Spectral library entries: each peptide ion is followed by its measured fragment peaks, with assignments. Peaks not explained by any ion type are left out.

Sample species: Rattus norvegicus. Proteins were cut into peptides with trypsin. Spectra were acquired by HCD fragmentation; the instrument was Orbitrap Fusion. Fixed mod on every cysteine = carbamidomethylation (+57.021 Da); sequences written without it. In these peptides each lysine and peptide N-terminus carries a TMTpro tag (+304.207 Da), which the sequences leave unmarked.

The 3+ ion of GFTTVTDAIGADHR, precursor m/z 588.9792
120.081 <5> = imm F
173.129 <5> = internal-TV-CO
175.119 <25> = y1
201.123 <4> = internal-TV
217.082 <11> = internal-TD
288.119 <6> = internal-TDA
294.168 <7> = y2-H2O
305.215 <6> = tag ion
312.178 <100> = y2
362.236 <16> = b1
481.309 <5> = a2
509.304 <24> = b2
555.263 <38> = y5
592.341 <17> = b3-H2O
610.352 <24> = b3
668.347 <13> = y6
683.404 <5> = a4
693.389 <36> = b4-H2O
711.400 <40> = b4
739.385 <13> = y7
810.469 <7> = b5
854.411 <8> = y8
955.459 <12> = y9
1026.543 <6> = b7
Confidence in the match: 99%

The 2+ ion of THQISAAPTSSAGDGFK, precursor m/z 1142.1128
266.124 <7> = internal-HQ
305.215 <22> = tag ion
378.267 <8> = a1
406.262 <31> = b1
451.320 <56> = y1
515.326 <14> = a2
525.309 <9> = b2-H2O
543.321 <46> = b2
598.389 <9> = y2
643.384 <19> = a3
655.409 <69> = y3
671.379 <100> = b3
756.469 <11> = a4
784.464 <44> = b4
827.458 <23> = y5
853.485 <14> = b5-H2O
871.494 <30> = b5
898.495 <11> = y6
914.538 <7> = a6
924.523 <18> = b6-H2O
942.531 <36> = b6
985.525 <13> = y7
1013.569 <54> = b7
1072.557 <9> = y8
1133.106 <10> = precursor-H2O++
1270.658 <43> = y10
1341.698 <12> = y11
1412.732 <7> = y12
1499.760 <14> = y13
1628.814 <8> = b14
Confidence in the match: 99%

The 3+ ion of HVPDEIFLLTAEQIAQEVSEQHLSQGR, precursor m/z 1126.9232
232.140 <9> = y2
261.160 <6> = internal-IF
329.146 <8> = internal-AEQ
342.129 <11> = internal-PDE
377.214 <9> = b4++
414.279 <7> = a1
441.735 <69> = b5++
442.273 <40> = b1
447.231 <22> = y4
455.213 <9> = internal-PDEI
498.277 <100> = b6++
513.347 <9> = a2
541.341 <72> = b2
560.314 <14> = y5
571.811 <90> = b7++
628.353 <59> = b8++
684.894 <17> = b9++
697.373 <13> = y6
726.413 <32> = b10-H2O++
735.419 <7> = b10++
735.919 <8> = b10++ M+1
753.419 <7> = b4
761.931 <8> = b11-H2O++
825.432 <12> = y7
882.463 <14> = b5
995.548 <19> = b6
1041.505 <21> = y9
1140.574 <12> = y10
1142.612 <13> = b7
1255.702 <10> = b8
1269.613 <15> = y11
1397.672 <8> = y12
1468.710 <17> = y13
1581.795 <6> = y14
Confidence in the match: 99%

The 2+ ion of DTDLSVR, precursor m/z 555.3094
158.092 <11> = y1-NH3
159.113 <6> = internal-SV-CO
175.119 <56> = y1
187.108 <4> = internal-SV
201.123 <4> = internal-LS
257.161 <12> = y2-NH3
274.187 <7> = y2
305.214 <4> = tag ion
344.193 <8> = y3-NH3
361.219 <8> = y3
420.241 <12> = b1
456.293 <4> = y4-H2O
457.277 <5> = y4-NH3
474.303 <100> = y4
521.289 <3> = b2
589.331 <5> = y5
636.316 <44> = b3
690.378 <47> = y6
749.400 <9> = b4
818.422 <10> = b5-H2O
836.432 <12> = b5
Confidence in the match: 99%